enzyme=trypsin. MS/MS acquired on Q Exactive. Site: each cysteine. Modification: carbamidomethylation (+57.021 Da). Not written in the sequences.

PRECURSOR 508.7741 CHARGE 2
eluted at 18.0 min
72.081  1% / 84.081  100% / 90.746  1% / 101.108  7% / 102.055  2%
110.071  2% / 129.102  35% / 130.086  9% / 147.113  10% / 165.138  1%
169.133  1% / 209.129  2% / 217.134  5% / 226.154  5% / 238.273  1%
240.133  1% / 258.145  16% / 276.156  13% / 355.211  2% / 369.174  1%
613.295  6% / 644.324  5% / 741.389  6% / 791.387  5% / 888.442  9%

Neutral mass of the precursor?
The expression (m/z − 1.00728) × 2 evaluates to 1015.534 Da.

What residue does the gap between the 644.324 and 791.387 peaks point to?
Peak-to-peak difference 147.063; matches phenylalanine (F), residue mass 147.068.

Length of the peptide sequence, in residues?
Its length is 9 residues.

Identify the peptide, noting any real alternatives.
KPFGPVDEK
Probability: 99%

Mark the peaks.
immonium V at 72.08, immonium K-NH3 at 84.08, a1 at 101.11, immonium E at 102.06, y1-H2O at 129.10, y1-NH3 at 130.09, y1 at 147.11, b2-NH3 at 209.13, b2 at 226.15, y2-H2O at 258.15, y2 at 276.16, b3-H2O at 355.21, GPVD internal at 369.17, PFGPVD internal at 613.30, y6 at 644.32, b7 at 741.39, y7 at 791.39, y8 at 888.44